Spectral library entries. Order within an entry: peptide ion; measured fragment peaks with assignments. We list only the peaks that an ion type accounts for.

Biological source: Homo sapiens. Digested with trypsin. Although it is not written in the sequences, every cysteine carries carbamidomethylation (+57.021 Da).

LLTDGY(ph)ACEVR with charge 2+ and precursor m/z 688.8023
274.188	4	y2
328.223	20	b3
403.230	6	y3
443.251	11	b4
467.676	6	y7++
563.264	30	y4
566.711	19	y9-H2O++
575.717	69	y9++
623.255	13	y10-H2O++
632.263	25	y10++
634.298	37	y5
679.797	100	prec-H2O++
743.300	8	b6
877.324	8	y6
934.352	53	y7
974.371	4	b8
1150.426	100	y9
1263.509	6	y10
How sure: confident